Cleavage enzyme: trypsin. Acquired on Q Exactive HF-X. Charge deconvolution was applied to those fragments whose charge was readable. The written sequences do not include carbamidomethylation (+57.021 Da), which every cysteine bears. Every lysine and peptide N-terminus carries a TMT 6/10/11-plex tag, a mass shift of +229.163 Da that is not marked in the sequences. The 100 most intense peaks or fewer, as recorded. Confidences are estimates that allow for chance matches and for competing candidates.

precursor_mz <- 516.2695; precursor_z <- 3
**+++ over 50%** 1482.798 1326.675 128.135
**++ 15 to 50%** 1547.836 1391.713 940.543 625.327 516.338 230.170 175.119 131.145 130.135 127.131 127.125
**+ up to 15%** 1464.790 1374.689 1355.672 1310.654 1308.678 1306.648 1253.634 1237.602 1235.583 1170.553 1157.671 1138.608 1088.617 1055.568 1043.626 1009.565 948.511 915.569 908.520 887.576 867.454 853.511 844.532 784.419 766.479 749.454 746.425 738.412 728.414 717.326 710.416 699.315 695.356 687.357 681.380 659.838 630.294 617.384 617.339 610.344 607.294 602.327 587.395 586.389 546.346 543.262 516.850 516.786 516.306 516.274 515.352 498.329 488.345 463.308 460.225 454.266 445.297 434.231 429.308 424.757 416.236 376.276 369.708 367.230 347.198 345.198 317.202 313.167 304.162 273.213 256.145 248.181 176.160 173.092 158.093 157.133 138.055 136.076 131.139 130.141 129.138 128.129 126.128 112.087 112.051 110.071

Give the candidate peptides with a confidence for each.
DM[+15.9949]DSSYAKR
Probability: 99%
Alternatives: none close

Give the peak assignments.
175.12 [y1], 766.48 [y4], 853.51 [y5], 940.54 [y6], 1055.57 [y7], 345.20 [b1], 158.09 [y1-17], 586.39 [y3-17], 749.45 [y4-17], 1138.61 [y8-64], 543.26 [b3-64], 630.29 [b4-64], 717.33 [b5-64], 1308.68 [b8-64], 317.20 [a1], 516.27 [precursor^3], 112.09 [imm(R-17)], 136.08 [imm(Y)], 230.17 [tag ion], 126.13 [reporter], 127.13 [reporter], 127.13 [reporter], 128.13 [reporter], 128.14 [reporter], 129.14 [reporter], 130.14 [reporter], 130.14 [reporter], 131.14 [reporter], 131.15 [reporter], 587.40 [y3-17 13C]